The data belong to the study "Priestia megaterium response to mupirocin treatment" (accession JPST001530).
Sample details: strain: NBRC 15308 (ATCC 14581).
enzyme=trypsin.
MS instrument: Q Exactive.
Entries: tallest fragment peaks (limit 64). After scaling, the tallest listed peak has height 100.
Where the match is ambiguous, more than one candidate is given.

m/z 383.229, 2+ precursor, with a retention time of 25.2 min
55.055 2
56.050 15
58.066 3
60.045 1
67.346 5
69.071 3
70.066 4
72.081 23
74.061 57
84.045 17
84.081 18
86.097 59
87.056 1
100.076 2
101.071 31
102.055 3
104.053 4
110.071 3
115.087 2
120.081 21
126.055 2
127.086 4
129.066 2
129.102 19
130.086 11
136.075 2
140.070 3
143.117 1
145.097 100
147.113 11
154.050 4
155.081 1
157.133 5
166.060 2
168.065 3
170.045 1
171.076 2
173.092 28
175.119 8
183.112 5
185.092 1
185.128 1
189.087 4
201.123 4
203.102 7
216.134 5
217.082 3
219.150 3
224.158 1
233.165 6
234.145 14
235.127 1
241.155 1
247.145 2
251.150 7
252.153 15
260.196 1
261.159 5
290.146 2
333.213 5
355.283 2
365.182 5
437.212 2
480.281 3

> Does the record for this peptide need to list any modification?
None.

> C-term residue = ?
Lysine [K].

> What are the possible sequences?
TAIFVSK (prob. 0.99)

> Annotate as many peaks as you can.
147.113 is y1, 234.145 is y2, 333.213 is y3, 480.281 is y4, 173.092 is b2, 129.102 is y1-H2O, 130.086 is y1-NH3, 216.134 is y2-H2O, 155.081 is b2-H2O, 74.061 is a1, 145.097 is a2, 157.133 is internal AI-CO, 185.128 is internal AI, 219.150 is internal FV-CO, 233.165 is internal IF-CO, 247.145 is internal FV, 261.159 is internal IF, 60.045 is imm. S, 72.081 is imm. V, 84.081 is imm. K-NH3, 86.097 is imm. L/I, 120.081 is imm. F

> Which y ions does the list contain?
y1, y2, y3 and y4.

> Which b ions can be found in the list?
b2.

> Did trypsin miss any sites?
No missed sites.